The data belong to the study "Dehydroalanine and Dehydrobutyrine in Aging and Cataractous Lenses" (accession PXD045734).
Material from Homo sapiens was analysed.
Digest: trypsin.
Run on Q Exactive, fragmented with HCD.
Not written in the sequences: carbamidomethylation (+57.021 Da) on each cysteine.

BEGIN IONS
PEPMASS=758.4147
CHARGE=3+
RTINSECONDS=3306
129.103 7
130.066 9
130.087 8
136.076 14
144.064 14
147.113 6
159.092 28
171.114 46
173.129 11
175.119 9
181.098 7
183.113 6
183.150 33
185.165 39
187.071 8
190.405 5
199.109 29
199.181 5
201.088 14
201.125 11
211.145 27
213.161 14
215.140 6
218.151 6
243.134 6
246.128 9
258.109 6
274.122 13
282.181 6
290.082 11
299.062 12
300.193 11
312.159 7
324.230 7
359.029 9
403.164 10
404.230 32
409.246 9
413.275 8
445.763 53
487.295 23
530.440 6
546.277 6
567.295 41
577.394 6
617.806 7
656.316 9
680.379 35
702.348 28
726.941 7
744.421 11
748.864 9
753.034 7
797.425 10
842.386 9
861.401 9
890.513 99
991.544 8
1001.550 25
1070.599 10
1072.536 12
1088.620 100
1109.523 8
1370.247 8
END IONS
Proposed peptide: VLSLECIAEGLPTPIIYWAK (99%)
Modifications: only the fixed ones; Formula: C107H169N23O29S; Calculated mass: 2272.2177 Da; Precursor mass error: +2.0 ppm; Intensity explained: 79%; Cleavages seen: 12 of 19; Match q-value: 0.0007; Source protein: Neuronal cell adhesion molecule (NRCAM, Q92823); Taxon: Homo sapiens; Cleavage: one end was not made by the enzyme
Peak identities:
mz,ion
1088.620,y9
890.513,y7
445.763,y7 2+
171.114,internal GL
567.295,y4
185.165,a2
680.379,y5
183.150,internal LP-CO
404.230,y3
199.109,internal PT
702.348,b6
159.092,Imm-W
211.145,internal LP
487.295,internal PIIY
136.076,Imm-Y
213.161,b2
201.088,internal AE
274.122,internal CI
1072.536,b10
300.193,b3
201.125,y2-NH3
290.082,internal EC
1070.599,y9-H2O
403.164,internal LEC
797.425,b7-H2O
246.128,internal CI-CO
409.246,internal LPTP
187.071,internal EG
130.087,y1-NH3
413.275,b4
181.098,internal PT-H2O
129.103,y1-H2O
324.230,internal PII
243.134,internal LE
258.109,internal AEG
147.113,y1
282.181,b3-H2O
218.151,y2
215.140,internal LE-CO